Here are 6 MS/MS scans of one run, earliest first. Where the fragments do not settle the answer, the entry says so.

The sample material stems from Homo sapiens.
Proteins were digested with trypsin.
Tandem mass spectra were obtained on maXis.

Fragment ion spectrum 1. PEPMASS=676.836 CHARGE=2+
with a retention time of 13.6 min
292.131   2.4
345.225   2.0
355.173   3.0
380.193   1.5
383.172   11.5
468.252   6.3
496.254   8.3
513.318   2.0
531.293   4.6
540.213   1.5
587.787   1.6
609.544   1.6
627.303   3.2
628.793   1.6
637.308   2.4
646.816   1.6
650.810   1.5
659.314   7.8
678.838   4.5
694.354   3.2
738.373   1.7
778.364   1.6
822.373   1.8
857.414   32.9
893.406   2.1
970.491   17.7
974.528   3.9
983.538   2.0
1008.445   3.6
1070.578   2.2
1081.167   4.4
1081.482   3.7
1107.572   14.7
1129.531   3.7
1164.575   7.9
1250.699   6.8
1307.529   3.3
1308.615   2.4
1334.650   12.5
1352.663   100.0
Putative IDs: none found

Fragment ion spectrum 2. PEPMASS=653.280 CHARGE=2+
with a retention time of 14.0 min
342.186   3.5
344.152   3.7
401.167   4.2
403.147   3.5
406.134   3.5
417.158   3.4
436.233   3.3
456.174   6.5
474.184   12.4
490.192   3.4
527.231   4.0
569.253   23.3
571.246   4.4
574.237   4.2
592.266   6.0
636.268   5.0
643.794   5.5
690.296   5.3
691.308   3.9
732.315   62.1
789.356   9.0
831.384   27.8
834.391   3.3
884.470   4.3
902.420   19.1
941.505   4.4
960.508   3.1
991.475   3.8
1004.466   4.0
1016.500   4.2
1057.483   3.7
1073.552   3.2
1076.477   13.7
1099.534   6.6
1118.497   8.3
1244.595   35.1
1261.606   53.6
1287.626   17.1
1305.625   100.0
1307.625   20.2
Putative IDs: unassigned

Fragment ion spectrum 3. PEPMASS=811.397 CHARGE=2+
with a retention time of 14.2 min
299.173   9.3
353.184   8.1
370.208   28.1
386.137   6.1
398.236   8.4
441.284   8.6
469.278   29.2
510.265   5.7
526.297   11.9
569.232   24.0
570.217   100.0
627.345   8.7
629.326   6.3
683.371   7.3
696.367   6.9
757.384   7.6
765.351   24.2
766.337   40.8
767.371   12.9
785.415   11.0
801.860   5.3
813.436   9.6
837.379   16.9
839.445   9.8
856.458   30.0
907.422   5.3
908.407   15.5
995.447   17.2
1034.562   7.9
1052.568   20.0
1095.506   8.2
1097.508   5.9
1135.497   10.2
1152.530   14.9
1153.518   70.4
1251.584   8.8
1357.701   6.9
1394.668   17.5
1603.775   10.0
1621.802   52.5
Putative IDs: unidentified
A peptide near this m/z would explain some peaks: VQAAVGTSAAPVPSDNH, charge 2, m/z 810.90; its peaks: b3+ 299.173, b4+ 370.208, b5+ 469.278, b6+ 526.297, y5+ 569.232, b7+ 627.345, y7+ 765.351, b9+ 785.415, b10+ 856.458, y9+ 907.422, b12+ 1052.568, y11+ 1095.506, y12+ 1152.530

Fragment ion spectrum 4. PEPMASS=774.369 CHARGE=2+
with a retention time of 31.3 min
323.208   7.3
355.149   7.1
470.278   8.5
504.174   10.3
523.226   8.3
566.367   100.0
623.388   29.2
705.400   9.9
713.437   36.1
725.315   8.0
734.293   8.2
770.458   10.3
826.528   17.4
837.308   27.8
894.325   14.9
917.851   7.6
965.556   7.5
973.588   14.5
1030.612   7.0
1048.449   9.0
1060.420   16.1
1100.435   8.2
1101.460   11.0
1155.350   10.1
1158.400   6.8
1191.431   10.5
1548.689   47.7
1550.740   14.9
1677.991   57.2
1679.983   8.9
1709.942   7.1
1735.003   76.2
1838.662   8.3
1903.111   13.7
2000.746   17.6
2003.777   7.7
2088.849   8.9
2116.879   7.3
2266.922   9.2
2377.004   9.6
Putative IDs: unassigned

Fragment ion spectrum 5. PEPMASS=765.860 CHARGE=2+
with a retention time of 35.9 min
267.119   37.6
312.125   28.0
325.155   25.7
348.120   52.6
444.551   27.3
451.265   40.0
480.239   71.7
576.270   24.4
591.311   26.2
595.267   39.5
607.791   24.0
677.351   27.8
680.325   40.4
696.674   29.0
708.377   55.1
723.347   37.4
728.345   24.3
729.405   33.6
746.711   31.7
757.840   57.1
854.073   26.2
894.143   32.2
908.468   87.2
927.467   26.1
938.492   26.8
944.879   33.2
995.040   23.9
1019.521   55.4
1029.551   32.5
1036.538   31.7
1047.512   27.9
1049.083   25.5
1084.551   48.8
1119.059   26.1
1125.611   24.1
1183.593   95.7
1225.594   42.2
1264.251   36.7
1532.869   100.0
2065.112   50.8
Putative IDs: {"TDMFQTVDLFEGK": 0.90}
Assignments:
267.119   37.6 unknown
312.125   28.0 unknown
325.155   25.7 unknown
348.120   52.6 b3+
444.551   27.3 unknown
451.265   40.0 unknown
480.239   71.7 y4+
576.270   24.4 unknown
591.311   26.2 unknown
595.267   39.5 unknown
607.791   24.0 unknown
677.351   27.8 unknown
680.325   40.4 unknown
696.674   29.0 unknown
708.377   55.1 unknown
723.347   37.4 unknown
728.345   24.3 unknown
729.405   33.6 unknown
746.711   31.7 unknown
757.840   57.1 unknown
854.073   26.2 unknown
894.143   32.2 unknown
908.468   87.2 y8+
927.467   26.1 unknown
938.492   26.8 unknown
944.879   33.2 unknown
995.040   23.9 unknown
1019.521   55.4 unknown
1029.551   32.5 unknown
1036.538   31.7 unknown
1047.512   27.9 unknown
1049.083   25.5 unknown
1084.551   48.8 unknown
1119.059   26.1 unknown
1125.611   24.1 unknown
1183.593   95.7 y10+
1225.594   42.2 unknown
1264.251   36.7 unknown
1532.869   100.0 unknown
2065.112   50.8 unknown

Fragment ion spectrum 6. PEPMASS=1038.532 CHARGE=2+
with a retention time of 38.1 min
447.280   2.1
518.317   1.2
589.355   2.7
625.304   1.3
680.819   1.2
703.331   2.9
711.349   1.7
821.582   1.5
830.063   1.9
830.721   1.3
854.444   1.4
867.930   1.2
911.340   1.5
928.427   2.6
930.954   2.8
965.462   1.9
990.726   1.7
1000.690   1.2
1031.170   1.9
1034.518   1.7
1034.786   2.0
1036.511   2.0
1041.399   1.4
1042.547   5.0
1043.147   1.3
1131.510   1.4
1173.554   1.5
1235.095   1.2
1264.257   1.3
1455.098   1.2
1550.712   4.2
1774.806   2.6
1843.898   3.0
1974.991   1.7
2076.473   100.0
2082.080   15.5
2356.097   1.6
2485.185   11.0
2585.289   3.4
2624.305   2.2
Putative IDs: unknown